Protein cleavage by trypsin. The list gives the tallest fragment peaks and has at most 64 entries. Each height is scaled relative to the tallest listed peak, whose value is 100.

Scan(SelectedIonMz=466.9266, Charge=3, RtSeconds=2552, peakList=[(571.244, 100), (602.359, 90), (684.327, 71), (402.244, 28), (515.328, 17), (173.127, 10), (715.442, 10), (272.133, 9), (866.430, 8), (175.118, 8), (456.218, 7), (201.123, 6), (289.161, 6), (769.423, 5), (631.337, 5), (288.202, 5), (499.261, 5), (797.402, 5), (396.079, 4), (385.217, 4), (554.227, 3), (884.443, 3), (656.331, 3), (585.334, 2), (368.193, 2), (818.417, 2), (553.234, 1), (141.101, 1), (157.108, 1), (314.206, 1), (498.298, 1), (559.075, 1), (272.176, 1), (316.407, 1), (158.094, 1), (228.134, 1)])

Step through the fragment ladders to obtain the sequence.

Neutral precursor mass: 1397.758 Da, from m/z 466.9266 at charge 3+.

Reading the y ions from the C-terminus, with water plus a proton (19.018) as the start:
y1 175.118: +156.100 = R
y2 289.161: +114.043 = N
y3 402.244: +113.083 = L/I
y4 515.328: +113.084 = L/I
y5 602.359: +87.031 = S
y6 715.442: +113.083 = L/I
Beyond the last y ion, up to the whole peptide (MH+): 683.32 = a stretch of undetermined residues

Here is the b series, read from the N-terminus and starting from a proton (1.007):
b 456.218: +455.211 = a stretch of undetermined residues
b 571.244: +115.026 = D
b 684.327: +113.083 = L/I
b 884.443: +200.116 = perhaps L/I + S, or T + V (order unknown)

Reading, N- to C-terminus: [gap 455.211]DLLSLLNR (unresolved stretches are given as masses). Each L may be isoleucine.

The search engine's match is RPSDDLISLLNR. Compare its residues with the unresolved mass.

RPSD weighs 455.213, for the gap of 455.211.
Peptide mass: 1397.763 Da (calculated).

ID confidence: very strong
Ions assigned:
mz,ion
571.244,b5
602.359,y5
684.327,b6
402.244,y3
515.328,y4
173.127,internal-IS-28
715.442,y6
272.133,y2-17
866.430,b8-18
175.118,y1
456.218,b4
201.123,internal-IS
289.161,y2
499.261,b9(2+)
385.217,y3-17
884.443,b8
656.331,a6
585.334,y5-17
553.234,b5-18
157.108,y1-18
314.206,internal-LIS
498.298,y4-17
158.094,y1-17
228.134,internal-LN